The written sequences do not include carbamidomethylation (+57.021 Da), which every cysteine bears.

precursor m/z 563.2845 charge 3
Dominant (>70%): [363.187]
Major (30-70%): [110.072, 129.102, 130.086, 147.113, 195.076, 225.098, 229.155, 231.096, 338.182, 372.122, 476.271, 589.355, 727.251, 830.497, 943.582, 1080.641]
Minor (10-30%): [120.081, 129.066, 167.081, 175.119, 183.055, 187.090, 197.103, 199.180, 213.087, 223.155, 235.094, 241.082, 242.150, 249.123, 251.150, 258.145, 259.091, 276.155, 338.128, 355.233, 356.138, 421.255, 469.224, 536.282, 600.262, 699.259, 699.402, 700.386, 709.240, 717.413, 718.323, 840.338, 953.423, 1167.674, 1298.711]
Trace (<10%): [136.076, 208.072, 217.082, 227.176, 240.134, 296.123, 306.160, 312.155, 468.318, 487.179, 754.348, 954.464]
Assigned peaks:
363.187  y3
147.113  y1
225.098  internal SH
110.072  Imm-H
830.497  y7
129.102  y1-H2O
476.271  y4
943.582  y8
589.355  y5
130.086  y1-NH3
727.251  b6-H2O
372.122  b3-H2O
231.096  a2
1080.641  y9
338.182  internal SHL
241.082  b2-H2O
355.233  internal LIQ
700.386  y6-NH3
1167.674  y10
258.145  y2-H2O
840.338  b7-H2O
356.138  internal MSH
717.413  y6
276.155  y2
251.150  internal HL
199.180  internal LI-CO
242.150  internal IQ
259.091  b2
469.224  internal MSHL
197.103  internal SH-CO
699.402  y6-H2O
1298.711  y11
953.423  b8-H2O
338.128  internal MSH-H2O
223.155  internal HL-CO
468.318  internal LIQL
227.176  internal LI
217.082  internal SE
487.179  internal MMSH
Likeliest peptide: EEMMSHLIQLISEK
ID confidence: 0.99
Mods: none
Molecular formula: C72H122N18O24S2
Monoisotopic mass: 1686.8321 Da
Precursor mass error: -0.2 ppm
Explained intensity: 74%
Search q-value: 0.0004
Precursor neutral mass: 1686.832 Da

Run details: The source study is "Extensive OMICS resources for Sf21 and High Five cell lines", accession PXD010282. Species in the dataset: Spodoptera frugiperda and Trichoplusia ni. Experimental condition: strain: Sf21; material: cells; extract: tryptic peptides, high pH reversed-phase prefractionated; method: MaxQuant Andromeda peak list, HCD FTMS. Proteins were cut into peptides with trypsin. Where isotope peaks gave a fragment's charge, it was converted to its singly charged m/z.